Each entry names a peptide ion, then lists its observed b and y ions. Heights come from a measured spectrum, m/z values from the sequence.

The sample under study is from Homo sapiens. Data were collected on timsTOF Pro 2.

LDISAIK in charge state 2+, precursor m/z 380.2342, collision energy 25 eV
229.118; 35 (b(2))
260.197; 24 (y(2))
331.234; 27 (y(3))
418.266; 47 (y(4))
500.271; 34 (b(5))
531.350; 58 (y(5))
646.377; 100 (y(6))

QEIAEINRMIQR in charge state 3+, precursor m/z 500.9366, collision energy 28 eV
416.262; 8 (y(3))
465.769; 33 (y(7)^2)
530.290; 2 (y(8)^2)
565.809; 100 (y(9)^2)
622.351; 27 (y(10)^2)
686.872; 16 (y(11)^2)
1085.541; 2 (b(9))

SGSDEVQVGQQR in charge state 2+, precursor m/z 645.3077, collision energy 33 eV
303.178; 21 (y(2))
347.120; 50 (b(4))
476.162; 36 (b(5))
488.258; 100 (y(4))
575.231; 42 (b(6))
587.326; 48 (y(5))
703.289; 31 (b(7))
715.385; 71 (y(6))
814.453; 38 (y(7))
943.496; 19 (y(8))
1058.522; 41 (y(9))
1145.555; 23 (y(10))

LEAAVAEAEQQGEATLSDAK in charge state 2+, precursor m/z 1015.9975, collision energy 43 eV
218.150; 23 (y(2))
314.171; 61 (b(3))
333.177; 48 (y(3))
385.208; 35 (b(4))
420.209; 75 (y(4))
484.277; 55 (b(5))
533.293; 52 (y(5))
555.314; 43 (b(6))
634.341; 41 (y(6))
684.356; 7 (b(7))
705.378; 60 (y(7))
755.393; 39 (b(8))
834.420; 27 (y(8))
884.436; 41 (b(9))
891.442; 100 (y(9))
1012.495; 35 (b(10))
1019.500; 41 (y(10))
1140.553; 19 (b(11))
1147.559; 50 (y(11))
1197.575; 15 (b(12))
1276.602; 38 (y(12))
1347.639; 40 (y(13))
1476.681; 57 (y(14))
1498.702; 38 (b(15))
1547.718; 37 (y(15))
1698.818; 22 (b(17))